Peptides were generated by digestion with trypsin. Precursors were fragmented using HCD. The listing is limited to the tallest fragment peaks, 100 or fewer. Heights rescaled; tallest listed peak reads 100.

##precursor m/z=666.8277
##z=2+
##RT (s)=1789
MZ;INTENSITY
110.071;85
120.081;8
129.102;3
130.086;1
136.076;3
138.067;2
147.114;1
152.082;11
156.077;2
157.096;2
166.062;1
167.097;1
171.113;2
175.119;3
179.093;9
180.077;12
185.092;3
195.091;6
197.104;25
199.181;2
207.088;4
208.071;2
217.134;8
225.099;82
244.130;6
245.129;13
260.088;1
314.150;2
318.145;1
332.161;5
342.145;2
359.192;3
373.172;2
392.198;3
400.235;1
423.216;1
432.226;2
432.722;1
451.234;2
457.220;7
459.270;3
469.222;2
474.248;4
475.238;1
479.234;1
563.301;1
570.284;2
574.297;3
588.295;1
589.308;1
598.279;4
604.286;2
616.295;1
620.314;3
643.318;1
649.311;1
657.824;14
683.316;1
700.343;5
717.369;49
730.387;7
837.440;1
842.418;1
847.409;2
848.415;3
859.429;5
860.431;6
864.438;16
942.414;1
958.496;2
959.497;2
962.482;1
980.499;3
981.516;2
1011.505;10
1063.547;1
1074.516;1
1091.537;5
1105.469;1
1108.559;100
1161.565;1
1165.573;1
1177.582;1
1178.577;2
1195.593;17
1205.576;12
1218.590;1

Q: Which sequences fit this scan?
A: HSPFFPGYRPQ (confident, 99%)

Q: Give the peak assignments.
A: {"H immonium": 110.071, "F immonium": 120.081, "Y immonium": 136.076, "int SP-CO": 157.096, "int SP": 185.092, "a2+": 197.104, "b2-H2O+": 207.088, "int PF-CO": 217.134, "b2+": 225.099, "y2+": 244.130, "int PF": 245.129, "int SPF-H2O": 314.150, "int PGY": 318.145, "int SPF": 332.161, "y6++": 359.192, "int PFF": 392.198, "y3+": 400.235, "y7++": 432.722, "b4+": 469.222, "int PGYR": 474.248, "a5+": 588.295, "b5-H2O+": 598.279, "b5+": 616.295, "y5+": 620.314, "precursor-H2O++": 657.824, "y6-NH3+": 700.343, "y6+": 717.369, "y7-NH3+": 847.409, "y7+": 864.438, "y8+": 1011.505, "y9-NH3+": 1091.537, "y9+": 1108.559, "y10-H2O+": 1177.582, "y10+": 1195.593}

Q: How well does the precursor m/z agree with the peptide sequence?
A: Calculated m/z 666.8278 implies an error of -0.2 ppm.